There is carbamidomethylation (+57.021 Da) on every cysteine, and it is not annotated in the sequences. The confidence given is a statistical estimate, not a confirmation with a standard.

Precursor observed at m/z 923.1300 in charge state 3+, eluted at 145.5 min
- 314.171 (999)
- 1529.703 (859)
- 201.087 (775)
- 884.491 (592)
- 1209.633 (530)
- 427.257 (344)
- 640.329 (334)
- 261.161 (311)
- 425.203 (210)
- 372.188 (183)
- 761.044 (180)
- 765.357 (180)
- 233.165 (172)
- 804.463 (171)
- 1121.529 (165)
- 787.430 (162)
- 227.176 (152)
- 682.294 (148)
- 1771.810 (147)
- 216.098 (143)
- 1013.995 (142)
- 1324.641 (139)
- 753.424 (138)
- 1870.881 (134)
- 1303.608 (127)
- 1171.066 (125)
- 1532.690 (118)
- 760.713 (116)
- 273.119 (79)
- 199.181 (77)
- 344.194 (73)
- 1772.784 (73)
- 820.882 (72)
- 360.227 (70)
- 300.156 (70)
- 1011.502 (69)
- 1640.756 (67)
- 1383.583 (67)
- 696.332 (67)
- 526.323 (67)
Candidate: AELLVSQGVVNQPEYEEEISKYDK (very strong)
Chemical formula: C122H191N29O44
Monoisotopic mass: 2766.3600 Da
Precursor mass error: +3.0 ppm
Matched intensity: 65%
Protein match: 2-oxoglutarate dehydrogenase complex component E1 (OGDH, Q02218)
Observed mass: 2766.368 Da
Order taken from the database: A1-E2, S6-Q7, G8-V9, N11-Q12, P13-E14, Y15-E16, S20-K21, Y22-K24
Annotated peaks: 314.171 = b3, 1529.703 = y12, 201.087 = b2, 427.257 = b4, 640.329 = y5, 425.203 = y3, 372.188 = int(VSQG), 765.357 = y12++, 1121.529 = y19++, 227.176 = int(LL), 1771.810 = y14, 216.098 = int(SQ), 1013.995 = y17++, 753.424 = y6, 1870.881 = y15, 1303.608 = y10, 1171.066 = y20++, 273.119 = int(SQG), 199.181 = int(LL-CO), 820.882 = y13-NH3++, 1011.502 = y8, 1640.756 = y13-NH3, 526.323 = b5

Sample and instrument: The specimen is from Homo sapiens. The sample: material: colon mucosa biopsy (sigmoid); clinical group: ulcerative colitis (non-inflamed tissue); method: nanoLC C18, Q Exactive Plus, positive DDA, label-free. The technique used to fragment the peptides was HCD.